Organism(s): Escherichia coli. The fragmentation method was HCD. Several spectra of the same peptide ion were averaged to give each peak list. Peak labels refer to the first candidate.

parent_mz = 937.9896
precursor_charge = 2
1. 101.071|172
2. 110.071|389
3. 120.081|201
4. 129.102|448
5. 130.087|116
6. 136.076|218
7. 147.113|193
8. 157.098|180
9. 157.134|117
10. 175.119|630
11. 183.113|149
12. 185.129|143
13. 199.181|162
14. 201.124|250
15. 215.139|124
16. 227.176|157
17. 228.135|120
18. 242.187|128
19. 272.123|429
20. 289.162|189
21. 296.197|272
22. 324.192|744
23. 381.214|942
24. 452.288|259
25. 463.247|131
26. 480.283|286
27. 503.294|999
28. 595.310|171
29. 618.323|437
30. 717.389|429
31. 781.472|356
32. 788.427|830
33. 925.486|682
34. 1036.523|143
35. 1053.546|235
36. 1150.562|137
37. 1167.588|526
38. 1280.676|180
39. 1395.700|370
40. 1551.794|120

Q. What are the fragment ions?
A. y(4) 503.294, b(4) 381.214, y(7) 788.427, b(3) 324.192, y(8) 925.486, y(1) 175.119, y(10) 1167.588, internal-GV-CO 129.102, y(5) 618.323, y(6) 717.389, internal-GVD 272.123, H immonium 110.071, y(12) 1395.700, b(5) 480.283, a(3) 296.197, a(5) 452.288, y(9) 1053.546, y(2) 289.162, internal-GV 157.098, y(11) 1280.676, Q immonium 101.071, b(6) 595.310, a(2) 183.113, y(9)-NH3 1036.523, y(10)-NH3 1150.562, y(8) 2+ 463.247, internal-TI 215.139, y(14) 1551.794, internal-IN 228.135

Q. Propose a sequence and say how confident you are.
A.
1) Q(pyro)VIGVDINQHAVDTINR, very strong, 99%

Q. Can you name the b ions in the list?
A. b3, b4, b5 and b6.

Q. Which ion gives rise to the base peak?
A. The ion observed at m/z 503.294 is y(4). It represents the last 4 residues (TINR), charge 1+.

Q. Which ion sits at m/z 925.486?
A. The peak at m/z 925.486 comes from y(8), that is, the last 8 residues (HAVDTINR), charge 1+.